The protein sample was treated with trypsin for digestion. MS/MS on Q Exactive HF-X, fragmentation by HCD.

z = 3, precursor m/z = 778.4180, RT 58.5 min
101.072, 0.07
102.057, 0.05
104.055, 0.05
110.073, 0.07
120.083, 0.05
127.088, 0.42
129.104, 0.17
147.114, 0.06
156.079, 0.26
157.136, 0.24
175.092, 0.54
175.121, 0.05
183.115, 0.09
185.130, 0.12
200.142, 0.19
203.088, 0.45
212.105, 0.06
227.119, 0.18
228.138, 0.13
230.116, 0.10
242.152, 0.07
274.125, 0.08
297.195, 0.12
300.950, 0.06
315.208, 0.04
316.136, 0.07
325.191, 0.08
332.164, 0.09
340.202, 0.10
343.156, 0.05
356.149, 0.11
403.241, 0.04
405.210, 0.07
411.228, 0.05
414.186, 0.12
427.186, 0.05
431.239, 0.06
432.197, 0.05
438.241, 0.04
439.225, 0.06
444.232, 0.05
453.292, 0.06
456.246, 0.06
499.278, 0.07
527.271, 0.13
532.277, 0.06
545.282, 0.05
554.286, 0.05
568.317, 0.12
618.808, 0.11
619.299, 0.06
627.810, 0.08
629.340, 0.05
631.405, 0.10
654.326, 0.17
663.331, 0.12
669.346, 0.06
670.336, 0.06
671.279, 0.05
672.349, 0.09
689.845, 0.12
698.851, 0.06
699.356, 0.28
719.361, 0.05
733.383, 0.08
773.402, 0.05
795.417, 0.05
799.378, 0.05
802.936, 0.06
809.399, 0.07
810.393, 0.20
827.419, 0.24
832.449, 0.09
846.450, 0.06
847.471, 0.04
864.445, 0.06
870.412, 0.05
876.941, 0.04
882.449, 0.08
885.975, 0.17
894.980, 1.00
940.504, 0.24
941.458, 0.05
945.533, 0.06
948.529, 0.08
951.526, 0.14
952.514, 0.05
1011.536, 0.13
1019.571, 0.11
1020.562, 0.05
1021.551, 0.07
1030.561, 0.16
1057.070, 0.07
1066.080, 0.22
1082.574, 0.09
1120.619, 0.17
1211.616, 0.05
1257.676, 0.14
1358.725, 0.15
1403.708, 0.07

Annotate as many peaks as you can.
175.121 is y1 | 631.405 is y5 | 948.529 is y8 | 1019.571 is y9 | 1120.619 is y10 | 1257.676 is y11 | 629.340 is y11++ | 1358.725 is y12 | 802.936 is y14++ | 846.450 is y15++ | 894.980 is y16++ | 951.526 is y17++ | 1030.561 is y19++ | 1066.080 is y20++ | 203.088 is b2 | 274.125 is b3 | 432.197 is b5 | 545.282 is b6 | 885.975 is y16-H2O++ | 1021.551 is y19-H2O++ | 1057.070 is y20-H2O++ | 414.186 is b5-H2O | 527.271 is b6-H2O | 175.092 is a2 | 212.105 is int AGT-H2O | 230.116 is int AGT | 332.164 is int PSF | 669.346 is int PSFVTH | 104.055 is M immonium | 110.073 is H immonium | 120.083 is F immonium

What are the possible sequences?
AMAGTIPSFVTHTATTDVLIMR (very strong)